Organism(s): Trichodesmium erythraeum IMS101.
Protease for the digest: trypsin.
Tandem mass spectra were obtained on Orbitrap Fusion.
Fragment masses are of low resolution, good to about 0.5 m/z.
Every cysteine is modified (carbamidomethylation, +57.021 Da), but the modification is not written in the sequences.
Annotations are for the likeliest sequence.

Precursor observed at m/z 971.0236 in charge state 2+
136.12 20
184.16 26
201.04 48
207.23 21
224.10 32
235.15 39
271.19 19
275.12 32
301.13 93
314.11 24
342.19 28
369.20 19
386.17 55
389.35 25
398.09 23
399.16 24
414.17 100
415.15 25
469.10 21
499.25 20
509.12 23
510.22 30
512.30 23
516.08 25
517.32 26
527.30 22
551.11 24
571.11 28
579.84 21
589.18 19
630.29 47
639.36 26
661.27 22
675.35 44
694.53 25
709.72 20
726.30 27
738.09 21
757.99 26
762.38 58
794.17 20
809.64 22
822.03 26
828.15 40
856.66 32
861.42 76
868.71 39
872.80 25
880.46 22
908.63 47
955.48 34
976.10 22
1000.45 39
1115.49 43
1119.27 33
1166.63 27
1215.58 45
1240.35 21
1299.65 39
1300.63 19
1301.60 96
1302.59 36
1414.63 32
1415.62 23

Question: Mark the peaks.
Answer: y(2) +KK (275.12), y(3) +N (389.35), y(5) +GA (517.32), y(6) +L (630.29), y(9) +NQQ (1000.45), y(10) +D (1115.49), y(12) +SV (1301.60), y(13) +L (1414.63), b(3) +AND (301.13), b(4) +I (414.17), b(5) +I (527.30), b(5)-18 (509.12), b(5)-17 (510.22), a(4) (386.17), a(5) or y(5)-18 (499.25), b(4) M+1 (415.15), y(12) M+1 (1302.59), y(13) M+1 (1415.62)

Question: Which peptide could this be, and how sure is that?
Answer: ANDIILSVDNQQLGANKK, probability 99%

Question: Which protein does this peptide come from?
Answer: Zinc metalloprotease (Tery_3268, Q10ZE4), residues 148 to 165.

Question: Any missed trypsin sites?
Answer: 1, namely after K17.